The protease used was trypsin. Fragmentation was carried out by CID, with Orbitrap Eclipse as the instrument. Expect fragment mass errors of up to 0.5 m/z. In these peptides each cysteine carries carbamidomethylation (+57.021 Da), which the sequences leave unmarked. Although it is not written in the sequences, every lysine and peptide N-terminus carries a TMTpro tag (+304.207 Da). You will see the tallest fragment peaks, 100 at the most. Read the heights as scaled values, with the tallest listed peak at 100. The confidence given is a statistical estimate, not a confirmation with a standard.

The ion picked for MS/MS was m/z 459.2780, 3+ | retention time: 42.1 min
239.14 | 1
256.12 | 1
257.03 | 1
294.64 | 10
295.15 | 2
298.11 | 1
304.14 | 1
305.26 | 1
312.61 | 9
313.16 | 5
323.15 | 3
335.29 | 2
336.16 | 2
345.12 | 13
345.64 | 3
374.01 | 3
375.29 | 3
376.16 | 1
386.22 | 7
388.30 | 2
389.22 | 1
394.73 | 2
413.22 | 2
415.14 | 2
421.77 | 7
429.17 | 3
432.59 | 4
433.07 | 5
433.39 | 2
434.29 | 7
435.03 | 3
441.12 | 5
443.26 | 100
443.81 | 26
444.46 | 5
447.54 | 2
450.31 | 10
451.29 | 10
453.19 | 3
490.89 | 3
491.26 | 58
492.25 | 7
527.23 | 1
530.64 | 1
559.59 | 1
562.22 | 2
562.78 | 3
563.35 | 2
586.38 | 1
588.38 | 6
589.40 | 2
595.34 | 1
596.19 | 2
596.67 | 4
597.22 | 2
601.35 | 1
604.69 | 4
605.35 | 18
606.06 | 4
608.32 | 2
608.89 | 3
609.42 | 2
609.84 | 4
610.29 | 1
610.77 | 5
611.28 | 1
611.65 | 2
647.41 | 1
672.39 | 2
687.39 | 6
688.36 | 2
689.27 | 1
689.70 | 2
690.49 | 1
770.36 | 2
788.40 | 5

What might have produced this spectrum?
ADPVTHK (confidence 0.99)

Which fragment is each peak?
y2++ or b3++ at 294.64 | y3++ at 345.12 | y5++ at 443.26 | y1+ at 451.29 | b2+ at 491.26 | b2+ isotope at 492.25 | b4+ at 687.39 | b4+ isotope at 688.36

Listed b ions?
b2 and b4.

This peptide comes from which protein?
Hydrolases or acyltransferases (Alpha/beta hydrolase superfamily) (KY5_0734c, A0A291Q2C2), residues 2 to 8.